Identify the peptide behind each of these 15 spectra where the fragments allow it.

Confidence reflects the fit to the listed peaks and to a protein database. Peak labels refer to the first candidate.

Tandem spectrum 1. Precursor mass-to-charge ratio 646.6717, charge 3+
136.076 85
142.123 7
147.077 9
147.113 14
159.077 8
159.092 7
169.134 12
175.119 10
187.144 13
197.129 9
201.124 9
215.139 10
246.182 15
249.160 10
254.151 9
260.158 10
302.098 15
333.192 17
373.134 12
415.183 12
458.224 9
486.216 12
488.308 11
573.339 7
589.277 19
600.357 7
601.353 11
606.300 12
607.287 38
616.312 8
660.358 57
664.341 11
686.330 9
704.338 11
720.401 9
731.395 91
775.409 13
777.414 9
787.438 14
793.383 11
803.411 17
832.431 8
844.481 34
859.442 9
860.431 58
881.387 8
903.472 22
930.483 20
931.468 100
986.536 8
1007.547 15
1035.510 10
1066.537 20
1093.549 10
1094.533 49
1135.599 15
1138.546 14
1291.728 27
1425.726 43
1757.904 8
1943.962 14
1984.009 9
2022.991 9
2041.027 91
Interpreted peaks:
- 147.11: y1
- 246.18: y2
- 488.31: y4
- 660.36: y6
- 731.40: y7
- 844.48: y8
- 1007.55: y9
- 1135.60: y11
- 607.29: b5
- 704.34: b6
- 803.41: b7
- 860.43: b8
- 931.47: b9
- 1094.53: b10
- 589.28: b5-18
- 686.33: b6-18
- 775.41: a7
- 832.43: a8
- 903.47: a9
- 1066.54: a10
- 169.13: internal PV-28
- 197.13: internal PV
- 254.15: internal PVG
- 302.10: internal GDE
- 373.13: internal AGDE
- 415.18: internal GDEI
- 136.08: Y immonium
Likeliest peptide: RGQ[+0.9840]YTPVGAYLAGDEIVK [90%]
PTMs: deamidation on Q3
Elemental formula: C87H136N22O28
Calculated mass: 1936.9894 Da
Precursor error: +2.0 ppm
Bond coverage: 11 of 17
Protein match: Pyruvate carboxylase (SMACR_05967, A0A8S8ZUM7)

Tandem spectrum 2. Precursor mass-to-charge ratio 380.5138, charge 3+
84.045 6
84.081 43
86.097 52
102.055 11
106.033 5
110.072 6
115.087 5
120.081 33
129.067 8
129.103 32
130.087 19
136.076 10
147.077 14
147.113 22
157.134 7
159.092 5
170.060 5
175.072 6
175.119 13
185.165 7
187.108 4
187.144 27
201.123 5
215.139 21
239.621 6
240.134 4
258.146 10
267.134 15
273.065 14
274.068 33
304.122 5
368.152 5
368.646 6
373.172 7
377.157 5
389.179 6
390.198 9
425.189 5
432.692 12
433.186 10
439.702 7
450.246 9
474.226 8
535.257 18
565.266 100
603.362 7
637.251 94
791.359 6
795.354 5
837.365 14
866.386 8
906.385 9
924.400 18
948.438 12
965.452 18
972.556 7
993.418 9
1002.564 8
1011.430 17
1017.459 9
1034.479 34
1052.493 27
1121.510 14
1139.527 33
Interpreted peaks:
- 147.11: y1
- 390.20: y3
- 377.16: y6^2
- 866.39: y7
- 965.45: y8
- 1052.49: y9
- 175.07: b2
- 637.25: b6
- 993.42: b9
- 129.10: y1-18
- 130.09: y1-17
- 258.15: y2-18
- 373.17: y3-17
- 368.15: y6-18^2
- 368.65: y6-17^2
- 425.19: y7-17^2
- 948.44: y8-17
- 474.23: y8-18^2
- 1034.48: y9-18
- 147.08: a2
- 1139.53: precursor
- 84.05: E-18 immonium
- 84.08: K-17 immonium
- 86.10: L/I immonium
- 102.06: E immonium
Likeliest peptide: SSVIPDLNEK, carrying a calcium ion in place of two protons (+37.947 Da) at an undetermined site [90%]
Protein match: Biotin carboxylase (SMACR_09567, A0A8S8ZG96)

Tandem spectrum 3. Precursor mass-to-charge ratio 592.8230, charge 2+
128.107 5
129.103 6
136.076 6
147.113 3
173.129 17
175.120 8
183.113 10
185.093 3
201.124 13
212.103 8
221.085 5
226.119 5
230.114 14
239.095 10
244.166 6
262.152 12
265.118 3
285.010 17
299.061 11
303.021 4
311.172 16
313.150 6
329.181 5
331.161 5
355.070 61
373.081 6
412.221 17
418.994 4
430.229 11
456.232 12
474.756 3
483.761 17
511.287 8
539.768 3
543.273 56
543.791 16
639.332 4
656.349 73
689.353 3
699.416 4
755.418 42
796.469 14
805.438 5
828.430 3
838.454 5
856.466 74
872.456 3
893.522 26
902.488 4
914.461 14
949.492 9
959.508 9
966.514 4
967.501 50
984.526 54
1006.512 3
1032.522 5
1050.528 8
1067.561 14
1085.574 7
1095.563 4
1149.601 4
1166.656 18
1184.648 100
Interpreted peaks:
- 175.12: y1
- 262.15: y2
- 456.23: y3
- 656.35: y5
- 755.42: y6
- 856.47: y7
- 984.53: y8
- 1085.57: y9
- 201.12: b2
- 329.18: b3
- 430.23: b4
- 838.45: y7-18
- 966.51: y8-18
- 967.50: y8-17
- 483.76: y8-18^2
- 1067.56: y9-18
- 183.11: b2-18
- 311.17: b3-18
- 412.22: b4-18
- 511.29: b5-18
- 173.13: a2
- 1184.65: precursor
- 212.10: internal TQ-18
- 230.11: internal TQ
- 313.15: internal TQT-18
- 331.16: internal TQT
Likeliest peptide: VTQTVLSH[+57.0215]SR [75%] or something unlisted [25%]

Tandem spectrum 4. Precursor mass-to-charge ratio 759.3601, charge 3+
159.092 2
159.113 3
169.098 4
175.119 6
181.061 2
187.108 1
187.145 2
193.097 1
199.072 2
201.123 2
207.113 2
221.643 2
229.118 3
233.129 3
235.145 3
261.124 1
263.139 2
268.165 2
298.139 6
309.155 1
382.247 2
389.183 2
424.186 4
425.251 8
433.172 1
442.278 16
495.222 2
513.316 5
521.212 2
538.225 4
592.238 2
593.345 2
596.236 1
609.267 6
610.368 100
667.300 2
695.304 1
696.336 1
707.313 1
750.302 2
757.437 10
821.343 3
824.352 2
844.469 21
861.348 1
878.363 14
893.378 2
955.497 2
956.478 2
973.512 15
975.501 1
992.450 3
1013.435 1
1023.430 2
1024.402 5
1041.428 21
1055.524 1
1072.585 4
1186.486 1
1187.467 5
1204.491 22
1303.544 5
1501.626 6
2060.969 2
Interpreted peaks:
- 175.12: y1
- 442.28: y4
- 221.64: y4^2
- 513.32: y5
- 610.37: y6
- 757.44: y7
- 844.47: y8
- 973.51: y9
- 1072.59: y10
- 169.10: b2
- 495.22: b5
- 609.27: b6
- 821.34: b8
- 878.36: b9
- 1041.43: b10
- 1204.49: b11
- 425.25: y4-17
- 593.35: y6-17
- 955.50: y9-18
- 956.48: y9-17
- 592.24: b6-17
- 861.35: b9-17
- 1024.40: b10-17
- 1186.49: b11-18
- 1187.47: b11-17
- 1501.63: b14-18
- 1013.44: a10
- 201.12: internal VE-28
- 229.12: internal VE
- 235.15: internal YV-28
- 263.14: internal YV
- 268.17: internal PGL
- 309.16: internal PPN
- 424.19: internal PPND
- 433.17: internal PN[+0.9840]GY
- 538.23: internal PPNDN
- 596.24: internal PN[+0.9840]GYY
- 695.30: internal PN[+0.9840]GYYV
Likeliest peptide: APPNDNPN[+0.9840]GYYVESFPAPGLR [85%] or something unlisted [15%]
PTMs: deamidation on N8
Elemental formula: C103H146N26O33
Calculated mass: 2275.0546 Da
Precursor error: +1.7 ppm
Bond coverage: 14 of 20
Protein match: Uncharacterized protein (SMACR_00524, A0A8S9A2V8)

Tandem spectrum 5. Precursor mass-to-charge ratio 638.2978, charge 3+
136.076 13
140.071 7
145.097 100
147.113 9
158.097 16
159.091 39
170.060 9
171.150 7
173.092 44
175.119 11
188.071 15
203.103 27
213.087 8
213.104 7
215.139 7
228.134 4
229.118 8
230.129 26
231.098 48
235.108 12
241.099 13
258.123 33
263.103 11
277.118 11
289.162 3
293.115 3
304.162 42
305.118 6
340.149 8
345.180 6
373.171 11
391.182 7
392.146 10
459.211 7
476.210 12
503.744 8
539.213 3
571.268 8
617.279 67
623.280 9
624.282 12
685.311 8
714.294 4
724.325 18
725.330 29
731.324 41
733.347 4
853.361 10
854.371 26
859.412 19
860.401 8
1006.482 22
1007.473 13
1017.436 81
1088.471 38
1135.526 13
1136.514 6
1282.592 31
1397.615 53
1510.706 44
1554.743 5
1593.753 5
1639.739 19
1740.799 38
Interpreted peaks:
- 147.11: y1
- 391.18: y3
- 617.28: y5
- 731.32: y6
- 859.41: y7
- 1006.48: y8
- 503.74: y8^2
- 1135.53: y9
- 1282.59: y10
- 1397.62: y11
- 1510.71: y12
- 1639.74: y13
- 1740.80: y14
- 173.09: b2
- 373.17: y3-18
- 714.29: y6-17
- 145.10: a2
- 203.10: internal TE-28
- 213.09: internal TE-18
- 229.12: internal ID
- 231.10: internal TE
- 235.11: internal DF-28
- 263.10: internal DF
- 277.12: internal FE
- 392.15: internal DFE
- 459.21: internal TEID
- 539.21: internal DFEF
Likeliest peptide: TATEIDFEFKNPES[+27.9949]EK [90%]
PTMs: formylation on S14
Elemental formula: C84H125N19O32
Calculated mass: 1911.8738 Da
Precursor error: -1.2 ppm
Bond coverage: 12 of 15
Protein match: Biotin carboxylase (SMACR_09567, A0A8S8ZG96)

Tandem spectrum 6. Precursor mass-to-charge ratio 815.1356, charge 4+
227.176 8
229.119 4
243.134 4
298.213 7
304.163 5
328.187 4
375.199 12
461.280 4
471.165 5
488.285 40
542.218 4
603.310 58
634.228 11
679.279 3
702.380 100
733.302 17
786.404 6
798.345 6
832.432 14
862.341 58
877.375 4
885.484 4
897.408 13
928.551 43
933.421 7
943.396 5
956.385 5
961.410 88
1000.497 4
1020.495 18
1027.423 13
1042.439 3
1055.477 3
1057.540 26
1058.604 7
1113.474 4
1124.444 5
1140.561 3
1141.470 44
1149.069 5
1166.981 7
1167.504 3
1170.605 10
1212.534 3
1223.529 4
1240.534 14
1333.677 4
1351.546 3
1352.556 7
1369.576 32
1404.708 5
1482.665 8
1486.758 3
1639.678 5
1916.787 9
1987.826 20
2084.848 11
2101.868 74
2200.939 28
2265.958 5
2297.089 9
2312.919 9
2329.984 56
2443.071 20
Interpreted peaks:
- 304.16: y2
- 375.20: y3
- 488.29: y4
- 603.31: y5
- 702.38: y6
- 928.55: y8
- 2297.09: y21
- 1149.07: y21^2
- 471.17: b4
- 634.23: b5
- 733.30: b6
- 862.34: b7
- 961.41: b8
- 1639.68: b15
- 877.38: b16^2
- 1916.79: b17
- 1987.83: b18
- 2101.87: b19
- 2200.94: b20
- 2329.98: b21
- 2443.07: b22
- 1140.56: y21-17^2
- 798.35: b7-64
- 897.41: b8-64
- 943.40: b8-18
- 1369.58: b13-18
- 2084.85: b19-17
- 1042.44: b19-18^2
- 933.42: a8
- 227.18: internal LI
- 229.12: internal VE
- 243.13: internal EL
- 328.19: internal VEV
- 542.22: internal PGGTNN[+0.9840]
Likeliest peptide: M[+15.9949]ADHYVEVPGGTNN[+0.9840]HNYANVELIVDIAER [40%] or M[+15.9949]ADHYVEVPGGTN[+0.9840]NHNYANVELIVDIAER [40%] or M[+15.9949]ADHYVEVPGGTNNHN[+0.9840]YANVELIVDIAER [15%]
Too few site-determining ions to place the modification firmly.
Protein match: Biotin carboxylase (SMACR_09567, A0A8S8ZG96)

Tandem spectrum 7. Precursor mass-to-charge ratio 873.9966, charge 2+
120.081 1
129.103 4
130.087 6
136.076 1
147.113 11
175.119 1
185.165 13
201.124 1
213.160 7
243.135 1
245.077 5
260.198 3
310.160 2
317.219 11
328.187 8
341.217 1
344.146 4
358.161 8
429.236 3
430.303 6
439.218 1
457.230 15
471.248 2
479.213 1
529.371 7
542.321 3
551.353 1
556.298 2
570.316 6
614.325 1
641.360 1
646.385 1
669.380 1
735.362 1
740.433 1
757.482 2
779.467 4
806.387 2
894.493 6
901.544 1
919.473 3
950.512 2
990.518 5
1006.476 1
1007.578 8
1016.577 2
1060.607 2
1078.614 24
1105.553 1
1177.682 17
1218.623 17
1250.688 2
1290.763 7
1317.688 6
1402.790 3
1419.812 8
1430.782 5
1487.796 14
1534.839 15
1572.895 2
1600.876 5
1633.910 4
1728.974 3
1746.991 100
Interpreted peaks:
- 147.11: y1
- 260.20: y2
- 317.22: y3
- 430.30: y4
- 529.37: y5
- 757.48: y7
- 894.49: y8
- 1007.58: y9
- 1078.61: y10
- 1177.68: y11
- 1290.76: y12
- 1419.81: y13
- 1534.84: y14
- 1633.91: y15
- 213.16: b2
- 328.19: b3
- 457.23: b4
- 570.32: b5
- 669.38: b6
- 990.52: b9
- 1218.62: b11
- 1317.69: b12
- 1430.78: b13
- 1487.80: b14
- 1600.88: b15
- 129.10: y1-18
- 130.09: y1-17
- 1060.61: y10-18
- 1402.79: y13-17
- 439.22: b4-18
- 185.17: a2
- 429.24: a4
- 542.32: a5
- 1572.90: a15
- 1746.99: precursor
- 243.14: internal EL
- 245.08: internal DE
- 344.15: internal VDE
- 358.16: internal DEL
- 479.21: internal LD[+21.9819]ID
Likeliest peptide: LVDELVALDIDVLGIK with a sodium ion in place of a proton (+21.982 Da); the site is not settled [90%]
Protein match: Pyruvate carboxylase (SMACR_05967, A0A8S8ZUM7)

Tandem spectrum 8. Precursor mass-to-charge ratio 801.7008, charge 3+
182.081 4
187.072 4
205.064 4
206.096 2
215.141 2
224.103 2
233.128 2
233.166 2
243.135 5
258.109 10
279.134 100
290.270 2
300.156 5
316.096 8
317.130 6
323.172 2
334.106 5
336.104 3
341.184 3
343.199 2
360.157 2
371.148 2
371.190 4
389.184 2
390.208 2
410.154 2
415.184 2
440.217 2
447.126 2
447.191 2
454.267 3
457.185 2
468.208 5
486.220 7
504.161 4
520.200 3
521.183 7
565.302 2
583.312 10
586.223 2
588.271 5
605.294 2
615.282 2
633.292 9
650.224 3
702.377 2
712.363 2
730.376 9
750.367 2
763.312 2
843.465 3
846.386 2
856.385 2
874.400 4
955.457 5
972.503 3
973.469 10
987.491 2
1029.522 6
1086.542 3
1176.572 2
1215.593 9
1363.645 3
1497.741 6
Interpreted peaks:
- 182.08: y1
- 279.13: y2
- 258.11: b3
- 371.19: b4
- 486.22: b5
- 633.29: b6
- 874.40: b9
- 973.47: b10
- 1086.54: b11
- 1215.59: b12
- 389.18: y3-18
- 447.19: y4-17
- 468.21: b5-18
- 615.28: b6-18
- 856.39: b9-18
- 955.46: b10-18
- 343.20: a4
- 605.29: a6
- 187.07: internal GE
- 205.06: internal GM[+15.9949]
- 215.14: internal EL-28
- 243.14: internal EL
- 300.16: internal GEL
- 316.10: internal EGM[+15.9949]-18
- 317.13: internal MGQ
- 334.11: internal EGM[+15.9949]
- 336.10: internal GM[+15.9949]M
- 341.18: internal PGSV
- 360.16: internal DFP
- 415.18: internal GELD
- 454.27: internal PGSVL
- 583.31: internal PGSVLE
Likeliest peptide: AGELDFPGSVLEFLEGM[+15.9949]MGQPY [50%] or AGELDFPGSVLEFLEGMM[+15.9949]GQPY [40%]
Too few site-determining ions to place the modification firmly.
Protein match: Pyruvate carboxylase (SMACR_05967, A0A8S8ZUM7)

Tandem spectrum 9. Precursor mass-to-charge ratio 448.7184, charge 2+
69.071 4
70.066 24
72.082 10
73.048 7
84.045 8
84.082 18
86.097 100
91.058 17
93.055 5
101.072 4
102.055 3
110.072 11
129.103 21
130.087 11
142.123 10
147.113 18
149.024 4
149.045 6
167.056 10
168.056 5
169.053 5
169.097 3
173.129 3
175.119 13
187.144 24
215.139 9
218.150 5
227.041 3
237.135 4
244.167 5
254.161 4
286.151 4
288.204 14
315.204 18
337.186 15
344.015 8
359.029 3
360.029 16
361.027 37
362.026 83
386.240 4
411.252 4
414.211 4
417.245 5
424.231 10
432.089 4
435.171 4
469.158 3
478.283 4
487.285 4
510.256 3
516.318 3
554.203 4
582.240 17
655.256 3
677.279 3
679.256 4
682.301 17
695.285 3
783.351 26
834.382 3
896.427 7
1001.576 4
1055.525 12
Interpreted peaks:
- 147.11: y1
- 218.15: y2
- 315.20: y3
- 682.30: y6
- 783.35: y7
- 215.14: b2
- 582.24: b5
- 129.10: y1-18
- 130.09: y1-17
- 187.14: a2
- 469.16: internal TTE[+21.9819]D
- 70.07: P immonium
- 84.08: K-17 immonium
- 86.10: L/I immonium
Likeliest peptide: ITTEDPAK with a sodium ion in place of a proton (+21.982 Da); the site is not settled [90%]
Protein match: Pyruvate carboxylase (SMACR_05967, A0A8S8ZUM7)

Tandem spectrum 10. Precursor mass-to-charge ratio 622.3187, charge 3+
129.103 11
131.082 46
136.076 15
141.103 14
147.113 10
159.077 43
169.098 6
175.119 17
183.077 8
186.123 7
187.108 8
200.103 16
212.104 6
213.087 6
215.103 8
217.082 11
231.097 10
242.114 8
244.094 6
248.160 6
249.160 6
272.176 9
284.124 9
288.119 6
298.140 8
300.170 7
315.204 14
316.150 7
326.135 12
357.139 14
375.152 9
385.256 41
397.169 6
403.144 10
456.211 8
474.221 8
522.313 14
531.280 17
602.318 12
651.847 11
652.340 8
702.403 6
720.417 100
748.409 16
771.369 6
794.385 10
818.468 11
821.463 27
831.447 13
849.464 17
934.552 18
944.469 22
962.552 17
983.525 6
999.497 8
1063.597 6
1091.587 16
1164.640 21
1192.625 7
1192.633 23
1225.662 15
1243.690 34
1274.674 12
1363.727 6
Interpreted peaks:
- 175.12: y1
- 385.26: y3
- 522.31: y4
- 720.42: y6
- 849.46: y7
- 962.55: y8
- 1091.59: y9
- 1192.63: y10
- 159.08: b2
- 375.15: b4
- 474.22: b5
- 702.40: y6-18
- 831.45: y7-18
- 651.85: y11-18^2
- 652.34: y11-17^2
- 242.11: b3-18
- 357.14: b4-18
- 456.21: b5-18
- 131.08: a2
- 187.11: internal DV-28
- 200.10: internal AQ
- 213.09: internal TE-18
- 215.10: internal DV
- 217.08: internal TD
- 231.10: internal TE
- 288.12: internal ATD
- 298.14: internal TDV-18
- 316.15: internal TDV
Likeliest peptide: SATDVAQTELT[+27.9949]PTHPIR [45%] or SATDVAQT[+27.9949]ELTPTHPIR [35%] or something unlisted [20%]
Too few site-determining ions to place the modification firmly.
Protein match: 14-3-3 domain-containing protein (SMACR_04577, A0A8S9A2I6)

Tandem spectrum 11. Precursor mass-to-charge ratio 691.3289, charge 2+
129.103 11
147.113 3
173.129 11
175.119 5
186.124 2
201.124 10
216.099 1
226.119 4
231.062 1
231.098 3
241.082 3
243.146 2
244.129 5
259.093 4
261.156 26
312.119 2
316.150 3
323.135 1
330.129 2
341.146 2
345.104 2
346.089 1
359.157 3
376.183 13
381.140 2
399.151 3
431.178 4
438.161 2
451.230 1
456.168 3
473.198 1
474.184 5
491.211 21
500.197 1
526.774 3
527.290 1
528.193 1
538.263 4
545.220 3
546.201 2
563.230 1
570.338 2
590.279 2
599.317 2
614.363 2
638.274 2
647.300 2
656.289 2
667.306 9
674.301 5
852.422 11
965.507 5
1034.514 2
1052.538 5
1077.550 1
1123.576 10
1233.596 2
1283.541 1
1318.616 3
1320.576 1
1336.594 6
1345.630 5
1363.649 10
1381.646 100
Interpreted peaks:
- 175.12: y1
- 451.23: y3
- 538.26: y4
- 667.31: y5
- 852.42: y6
- 965.51: y7
- 1052.54: y8
- 526.77: y8^2
- 1123.58: y9
- 259.09: b2
- 330.13: b3
- 241.08: b2-18
- 312.12: b3-18
- 399.15: b4-18
- 231.10: a2
Likeliest peptide: EEASLK[+57.0215]ESFER [75%] or something unlisted [25%]

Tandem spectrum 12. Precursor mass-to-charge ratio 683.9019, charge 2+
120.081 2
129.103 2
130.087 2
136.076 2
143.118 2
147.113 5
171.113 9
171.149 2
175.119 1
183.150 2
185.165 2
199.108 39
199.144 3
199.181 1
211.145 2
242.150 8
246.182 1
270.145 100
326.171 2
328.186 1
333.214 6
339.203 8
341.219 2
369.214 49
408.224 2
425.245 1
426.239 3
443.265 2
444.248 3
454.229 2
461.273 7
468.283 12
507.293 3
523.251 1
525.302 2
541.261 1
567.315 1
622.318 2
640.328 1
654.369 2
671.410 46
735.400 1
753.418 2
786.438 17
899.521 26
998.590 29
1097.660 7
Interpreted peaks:
- 147.11: y1
- 246.18: y2
- 333.21: y3
- 461.27: y4
- 671.41: y6
- 786.44: y7
- 899.52: y8
- 998.59: y9
- 1097.66: y10
- 199.11: b2
- 270.15: b3
- 369.21: b4
- 468.28: b5
- 129.10: y1-18
- 130.09: y1-17
- 443.27: y4-18
- 444.25: y4-17
- 171.11: a2
- 242.15: a3
- 341.22: a4
- 171.15: internal VV-28
- 183.15: internal PI-28
- 199.14: internal VV
- 211.15: internal PI
- 326.17: internal IDP
- 328.19: internal VID
- 339.20: internal PIQ
- 426.24: internal PIQS
- 454.23: internal DPIQ
- 525.30: internal PIQSV
Likeliest peptide: [+27.9949]-AVAVVIDPIQSVK [90%]
PTMs: formylation on the N-terminus
Elemental formula: C62H107N15O19
Calculated mass: 1365.7868 Da
Precursor error: +1.8 ppm
Bond coverage: 10 of 12
Protein match: MPN domain-containing protein (SMACR_01502, A0A8S8ZL55)

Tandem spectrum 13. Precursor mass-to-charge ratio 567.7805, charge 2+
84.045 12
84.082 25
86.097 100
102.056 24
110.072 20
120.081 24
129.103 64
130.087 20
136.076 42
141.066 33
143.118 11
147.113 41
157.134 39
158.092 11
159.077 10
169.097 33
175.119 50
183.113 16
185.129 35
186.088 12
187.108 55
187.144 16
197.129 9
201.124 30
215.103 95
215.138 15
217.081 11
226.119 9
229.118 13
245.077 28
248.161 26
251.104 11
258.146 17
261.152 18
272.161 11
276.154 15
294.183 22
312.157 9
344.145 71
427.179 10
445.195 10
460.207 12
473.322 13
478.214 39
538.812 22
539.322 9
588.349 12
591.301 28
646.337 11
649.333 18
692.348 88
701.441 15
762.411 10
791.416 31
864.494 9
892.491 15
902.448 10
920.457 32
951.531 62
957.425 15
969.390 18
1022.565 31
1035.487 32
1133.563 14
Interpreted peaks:
- 147.11: y1
- 276.15: y2
- 478.21: y4
- 591.30: y5
- 692.35: y6
- 791.42: y7
- 920.46: y8
- 1035.49: y9
- 215.10: b2
- 344.15: b3
- 129.10: y1-18
- 130.09: y1-17
- 258.15: y2-18
- 460.21: y4-18
- 902.45: y8-18
- 187.11: a2
- 183.11: internal VT-18
- 187.14: internal TI-28
- 197.13: internal TI-18
- 201.12: internal VT
- 215.14: internal TI
- 217.08: internal DE-28
- 229.12: internal EV
- 245.08: internal DE
- 445.20: internal DEVT
- 84.05: E-18 immonium
- 84.08: K-17 immonium
- 86.10: L/I immonium
- 102.06: E immonium
Likeliest peptide: VDEVTISDT[+27.9949]K [60%] or VDEVTIS[+27.9949]DTK [30%]
Too few site-determining ions to place the modification firmly.
Protein match: Uncharacterized protein (SMACR_05542, A0A8S9A1P9)

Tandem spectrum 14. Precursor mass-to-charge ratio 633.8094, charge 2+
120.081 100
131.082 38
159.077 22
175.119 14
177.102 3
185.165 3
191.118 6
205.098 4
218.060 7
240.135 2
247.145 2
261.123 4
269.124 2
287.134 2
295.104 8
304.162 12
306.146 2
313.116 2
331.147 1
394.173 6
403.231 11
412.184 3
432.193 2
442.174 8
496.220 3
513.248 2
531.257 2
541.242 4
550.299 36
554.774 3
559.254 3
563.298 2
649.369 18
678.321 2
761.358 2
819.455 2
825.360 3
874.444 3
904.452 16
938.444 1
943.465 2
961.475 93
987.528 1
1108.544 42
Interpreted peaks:
- 175.12: y1
- 304.16: y2
- 403.23: y3
- 550.30: y4
- 649.37: y5
- 904.45: y8
- 961.48: y9
- 1108.54: y10
- 554.77: y10^2
- 159.08: b2
- 306.15: b3
- 287.13: y2-17
- 943.47: y9-18
- 442.17: b5-18
- 131.08: a2
- 177.10: internal FG-28
- 205.10: internal FG
- 247.15: internal VF
- 313.12: internal GN[-17.0265]GT
- 120.08: F immonium
Likeliest peptide: SAFGN[-17.0265]GTVFVER [75%] or something unlisted [25%]

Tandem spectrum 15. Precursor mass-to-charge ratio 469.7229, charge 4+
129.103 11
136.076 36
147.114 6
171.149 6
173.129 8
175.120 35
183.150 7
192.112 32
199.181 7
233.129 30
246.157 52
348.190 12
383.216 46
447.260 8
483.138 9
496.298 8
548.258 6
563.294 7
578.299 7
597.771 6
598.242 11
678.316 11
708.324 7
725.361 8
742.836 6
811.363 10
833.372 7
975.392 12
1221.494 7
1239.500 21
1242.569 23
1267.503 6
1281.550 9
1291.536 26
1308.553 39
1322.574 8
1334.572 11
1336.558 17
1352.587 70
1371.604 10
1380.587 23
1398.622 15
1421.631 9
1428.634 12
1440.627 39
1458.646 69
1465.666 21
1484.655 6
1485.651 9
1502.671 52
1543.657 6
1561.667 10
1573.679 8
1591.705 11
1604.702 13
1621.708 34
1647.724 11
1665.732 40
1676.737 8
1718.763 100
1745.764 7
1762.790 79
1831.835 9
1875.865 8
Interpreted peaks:
- 175.12: y1
- 246.16: y2
- 383.22: y3
- 192.11: y3^2
- 496.30: y4
- 708.32: y12^2
- 1502.67: y13
- 1665.73: y14
- 833.37: y14^2
- 1762.79: y15
- 1380.59: b12
- 1398.62: y12-17
- 1484.66: y13-18
- 1485.65: y13-17
- 742.84: y13-18^2
- 1647.72: y14-18
- 1745.76: y15-17
- 1291.54: b11-18
- 183.15: a2
- 1352.59: a12
- 1875.87: precursor
- 136.08: Y immonium
Likeliest peptide: LPYSEFTAQFSALHAR with a calcium ion in place of two protons (+37.947 Da); the site is not settled [90%]
Protein match: Biotin carboxylase (SMACR_09567, A0A8S8ZG96)

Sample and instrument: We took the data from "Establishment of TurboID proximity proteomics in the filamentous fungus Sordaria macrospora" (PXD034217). The sample originates from Sordaria macrospora. The digestion used trypsin. The data come from Q Exactive HF. Multiply charged fragments may be listed at their singly charged m/z, since the data were charge-deconvoluted.